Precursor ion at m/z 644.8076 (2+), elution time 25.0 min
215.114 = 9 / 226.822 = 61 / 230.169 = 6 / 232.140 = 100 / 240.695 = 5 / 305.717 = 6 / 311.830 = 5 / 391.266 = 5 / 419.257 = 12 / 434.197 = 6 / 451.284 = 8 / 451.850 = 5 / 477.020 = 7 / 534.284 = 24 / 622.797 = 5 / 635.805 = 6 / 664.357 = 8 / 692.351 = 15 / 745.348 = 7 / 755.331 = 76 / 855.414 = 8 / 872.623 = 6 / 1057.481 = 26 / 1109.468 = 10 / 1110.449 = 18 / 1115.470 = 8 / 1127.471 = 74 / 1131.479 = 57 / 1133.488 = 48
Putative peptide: (tmtpro)-NDGTYSDGR
Est. probability: 0.99
Modifications: a TMTpro tag on the N-terminus | Elemental formula: C46[13C]7H82N14[15N]2O21 | Monoisotopic mass: 1287.6016 Da | Share of listed intensity explained: 47% | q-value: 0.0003 | Organism: Bdellovibrio bacteriovorus
Fragment annotation: 232.140 = y2 | 434.197 = y4 | 755.331 = y7 | 419.257 = b1 | 534.284 = b2 | 692.351 = b4 | 855.414 = b5 | 1057.481 = b7 | 215.114 = y2-NH3 | 391.266 = a1 | 664.357 = a4 | 635.805 = parent-H2O++

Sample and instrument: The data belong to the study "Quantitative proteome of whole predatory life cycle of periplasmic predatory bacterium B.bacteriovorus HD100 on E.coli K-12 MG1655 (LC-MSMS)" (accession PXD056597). The biological material was derived from Bdellovibrio bacteriovorus HD100. Sample conditions: strain: HD100 and K-12 MG1655; material: cell pellet; genotype: wild type; medium: Ca/HEPES buffer. The digestion used trypsin. Recorded on Orbitrap Fusion Lumos.